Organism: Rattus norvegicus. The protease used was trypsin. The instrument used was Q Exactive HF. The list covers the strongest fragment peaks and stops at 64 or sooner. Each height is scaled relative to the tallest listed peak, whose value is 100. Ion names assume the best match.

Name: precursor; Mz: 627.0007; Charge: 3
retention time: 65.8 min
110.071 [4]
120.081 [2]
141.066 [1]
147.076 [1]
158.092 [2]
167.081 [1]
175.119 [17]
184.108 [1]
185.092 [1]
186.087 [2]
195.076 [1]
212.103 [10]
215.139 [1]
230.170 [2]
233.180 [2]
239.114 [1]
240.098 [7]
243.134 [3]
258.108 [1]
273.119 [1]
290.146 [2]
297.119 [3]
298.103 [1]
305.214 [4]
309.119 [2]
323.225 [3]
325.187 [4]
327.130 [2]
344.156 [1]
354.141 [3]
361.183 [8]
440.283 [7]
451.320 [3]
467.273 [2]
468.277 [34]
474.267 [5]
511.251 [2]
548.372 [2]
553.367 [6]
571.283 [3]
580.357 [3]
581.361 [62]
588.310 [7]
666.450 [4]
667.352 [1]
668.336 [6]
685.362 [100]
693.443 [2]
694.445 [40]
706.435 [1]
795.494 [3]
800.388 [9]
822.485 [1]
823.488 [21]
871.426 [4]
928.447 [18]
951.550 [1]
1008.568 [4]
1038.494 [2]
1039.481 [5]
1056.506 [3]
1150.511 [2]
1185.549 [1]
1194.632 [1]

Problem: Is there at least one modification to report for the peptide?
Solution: Yes, the peptide bears a TMTpro tag on the N-terminus.

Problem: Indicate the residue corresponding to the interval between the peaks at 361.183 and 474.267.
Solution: A gap of 113.084 fits leucine or isoleucine (L/I), residue mass 113.084.

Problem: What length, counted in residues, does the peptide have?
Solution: It has 14 residues.

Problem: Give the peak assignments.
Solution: 175.119 y1 | 290.146 y2 | 361.183 y3 | 474.267 y4 | 588.310 y5 | 685.362 y6 | 800.388 y7 | 871.426 y8 | 928.447 y9 | 1056.506 y10 | 1185.549 y11 | 468.277 b1 | 581.361 b2 | 694.445 b3 | 823.488 b4 | 951.550 b5 | 1008.568 b6 | 1194.632 b8 | 158.092 y1-NH3 | 273.119 y2-NH3 | 344.156 y3-NH3 | 571.283 y5-NH3 | 667.352 y6-H2O | 668.336 y6-NH3 | 1038.494 y10-H2O | 1039.481 y10-NH3 | 440.283 a1 | 553.367 a2 | 666.450 a3 | 795.494 a4 | 184.108 int. PN-CO | 186.087 int. QG | 212.103 int. PN | 215.139 int. LE-CO | 240.098 int. EQ-H2O | 243.134 int. LE | 258.108 int. EQ | 325.187 int. PNI | 327.130 int. DPN | 511.251 int. PNIAD | 305.214 tag ion

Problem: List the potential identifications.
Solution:
1) [TMTpro]-YLLEQGADPNIADR - near certain, 99%

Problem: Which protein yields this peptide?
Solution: Ankyrin repeat domain-containing protein 34A (Ankrd34a, Q5BJT1), residues 62 to 75.